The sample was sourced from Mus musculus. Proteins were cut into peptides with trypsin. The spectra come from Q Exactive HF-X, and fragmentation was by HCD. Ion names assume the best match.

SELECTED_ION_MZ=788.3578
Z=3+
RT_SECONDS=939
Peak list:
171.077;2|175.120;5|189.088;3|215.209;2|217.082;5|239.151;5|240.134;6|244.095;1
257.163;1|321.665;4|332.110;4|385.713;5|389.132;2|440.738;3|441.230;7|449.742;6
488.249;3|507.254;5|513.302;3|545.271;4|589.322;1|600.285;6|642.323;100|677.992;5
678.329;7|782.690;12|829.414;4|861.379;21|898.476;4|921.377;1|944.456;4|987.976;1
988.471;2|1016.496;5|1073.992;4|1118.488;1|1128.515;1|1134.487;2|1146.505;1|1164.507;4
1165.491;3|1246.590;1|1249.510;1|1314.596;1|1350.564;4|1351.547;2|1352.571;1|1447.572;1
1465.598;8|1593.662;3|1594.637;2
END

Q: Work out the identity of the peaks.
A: y1 (175.120) | a2 (189.088) | b2 (217.082) | internal-DQ (244.095) | internal-QK (257.163) | y6^2 (321.665) | b3 (332.110) | y7^2 (385.713) | b4 (389.132) | y8-H2O^2 (440.738) | y8-NH3^2 (441.230) | y8^2 (449.742) | y4 (488.249) | y9^2 (507.254) | y5 (545.271) | y11^2 (600.285) | y6 (642.323) | y19^3 (677.992) | y19^3 13C (678.329) | parent-NH3^3 (782.690) | y15^2 (829.414) | b16^2 (861.379) | y8 (898.476) | b9 (921.377) | y17^2 (944.456) | y18^2 (987.976) | y18^2 13C (988.471) | y20^2 (1073.992) | b11-H2O (1146.505) | b11 (1164.507) | y12 (1314.596) | b13 (1350.564) | b14 (1465.598) | b15 (1593.662)

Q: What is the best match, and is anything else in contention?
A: {"TDDGSTEKSKDADDQKPGPSER": "99%"}